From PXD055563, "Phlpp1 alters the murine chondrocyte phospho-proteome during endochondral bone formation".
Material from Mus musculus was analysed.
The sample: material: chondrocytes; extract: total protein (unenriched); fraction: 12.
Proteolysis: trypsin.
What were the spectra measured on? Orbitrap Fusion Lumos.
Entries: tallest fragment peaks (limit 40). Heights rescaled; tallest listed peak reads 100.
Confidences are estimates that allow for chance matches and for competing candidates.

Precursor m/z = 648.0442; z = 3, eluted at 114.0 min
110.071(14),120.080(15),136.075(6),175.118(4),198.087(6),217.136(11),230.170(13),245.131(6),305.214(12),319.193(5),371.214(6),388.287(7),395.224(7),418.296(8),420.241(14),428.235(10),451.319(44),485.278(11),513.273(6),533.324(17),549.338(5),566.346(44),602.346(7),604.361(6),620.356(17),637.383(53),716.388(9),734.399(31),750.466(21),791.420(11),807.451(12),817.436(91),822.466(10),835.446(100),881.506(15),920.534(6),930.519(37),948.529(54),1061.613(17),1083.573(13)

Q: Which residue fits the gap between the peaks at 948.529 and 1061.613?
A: The observed gap, 113.084, agrees with the residue mass of leucine or isoleucine (L/I), 113.084.

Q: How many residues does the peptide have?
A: Residues: 12.

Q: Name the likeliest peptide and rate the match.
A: (tmtpro)-DISNTLIMLADK(tmtpro), probability 0.99

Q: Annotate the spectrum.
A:
835.446  b5
817.436  b5-H2O
948.529  b6
637.383  y3
566.346  y2
451.319  y1
930.519  b6-H2O
734.399  b4
750.466  y4
620.356  b3
1061.613  b7
533.324  b2
881.506  y5
420.241  b1
807.451  a5
305.214  cleaved tag
217.136  int IM-CO
716.388  b4-H2O
602.346  b3-H2O
245.131  int IM
920.534  a6
319.193  y3++

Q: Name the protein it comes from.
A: Metastasis-associated protein MTA3 (Mta3, Q924K8), residues 50 to 61.